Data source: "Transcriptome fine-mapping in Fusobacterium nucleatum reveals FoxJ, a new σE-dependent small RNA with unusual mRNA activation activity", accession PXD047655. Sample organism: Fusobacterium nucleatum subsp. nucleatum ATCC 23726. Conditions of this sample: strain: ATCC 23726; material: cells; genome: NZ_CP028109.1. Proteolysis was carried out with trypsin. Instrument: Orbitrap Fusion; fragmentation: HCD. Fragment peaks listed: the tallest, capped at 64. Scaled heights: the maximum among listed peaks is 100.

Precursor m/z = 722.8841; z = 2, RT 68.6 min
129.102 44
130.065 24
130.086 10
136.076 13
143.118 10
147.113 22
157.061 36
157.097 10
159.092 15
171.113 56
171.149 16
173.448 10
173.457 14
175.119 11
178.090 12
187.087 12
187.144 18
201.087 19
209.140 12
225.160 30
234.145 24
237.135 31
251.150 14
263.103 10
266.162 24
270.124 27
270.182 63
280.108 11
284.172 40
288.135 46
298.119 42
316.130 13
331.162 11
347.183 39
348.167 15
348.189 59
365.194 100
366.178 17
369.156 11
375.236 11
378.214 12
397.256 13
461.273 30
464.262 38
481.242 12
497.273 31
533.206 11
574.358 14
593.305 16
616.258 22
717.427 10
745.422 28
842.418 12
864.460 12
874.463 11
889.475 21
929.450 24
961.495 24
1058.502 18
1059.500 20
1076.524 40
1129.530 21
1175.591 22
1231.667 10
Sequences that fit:
  IGVVDSEGNLINSK [very high]
Calculated monoisotopic mass: 1443.7569 Da | Explained intensity: 33% | Bonds covered: 11 of 13 | Protein: Glucokinase (HMPREF0397_1096, D5RD11) | Position in protein: 16-29 | Observed mass: 1443.754 Da | Residues whose order the peaks leave open: I1-G2, G8-N9
What each peak is:
  147.113 y1 +K
  234.145 y2 +S
  348.189 y3 +N
  461.273 y4 +I
  574.358 y5 +L
  745.422 y7 +GN
  874.463 y8 +E
  961.495 y9 +S
  1076.524 y10 +D
  1175.591 y11 +V
  171.113 b2 +IG
  270.182 b3 +V
  129.102 y1-H2O
  130.086 y1-NH3
  331.162 y3-NH3
  1059.500 y10-NH3
  143.118 a2
Probably mixed in: EWAESSGWDIHK (2+), giving y2 284.172, b2 316.130, y3 397.256, y7 842.418, y8 929.450, y10 1129.530